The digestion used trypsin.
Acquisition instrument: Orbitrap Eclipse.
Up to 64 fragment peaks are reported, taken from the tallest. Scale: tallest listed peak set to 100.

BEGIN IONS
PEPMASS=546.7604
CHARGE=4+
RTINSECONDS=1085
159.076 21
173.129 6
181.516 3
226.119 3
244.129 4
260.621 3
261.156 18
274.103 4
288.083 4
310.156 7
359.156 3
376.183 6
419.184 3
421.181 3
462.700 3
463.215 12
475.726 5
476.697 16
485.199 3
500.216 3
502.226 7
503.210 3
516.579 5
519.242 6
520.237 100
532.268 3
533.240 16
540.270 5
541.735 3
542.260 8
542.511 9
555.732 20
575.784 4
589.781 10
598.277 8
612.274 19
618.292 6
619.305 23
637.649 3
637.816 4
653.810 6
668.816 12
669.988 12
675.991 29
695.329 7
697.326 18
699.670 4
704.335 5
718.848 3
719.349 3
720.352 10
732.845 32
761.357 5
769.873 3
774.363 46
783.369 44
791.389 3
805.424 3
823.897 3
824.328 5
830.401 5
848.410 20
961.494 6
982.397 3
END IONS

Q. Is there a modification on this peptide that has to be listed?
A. No modifications to list.

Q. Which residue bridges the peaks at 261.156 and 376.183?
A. The observed gap, 115.027, agrees with the residue mass of aspartate (D), 115.027.

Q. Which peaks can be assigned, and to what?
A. y2 261.156; y3 376.183; y4 463.215; y5 520.237; y5 2+ 260.621; y6 619.305; y6 2+ 310.156; y7 720.352; y8 791.389; y9 848.410; y10 961.494; y16 2+ 805.424; y19 3+ 637.649; y20 3+ 675.991; y21 3+ 699.670; b2 159.076; b3 274.103; b10 982.397; b11 2+ 555.732; b12 2+ 612.274; b13 2+ 668.816; b14 2+ 697.326; b15 2+ 732.845; b16 2+ 783.369; y2-NH3 244.129; y3-NH3 359.156; y5-H2O 502.226; y5-NH3 503.210; y8-NH3 774.363; y9-H2O 830.401; b17-H2O 2+ 823.897; p-H2O 4+ 542.260; p-NH3 4+ 542.511; internal-DGD 288.083

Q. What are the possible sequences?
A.
1. SADGDEGGRHQLIGATVGSDNK - 99%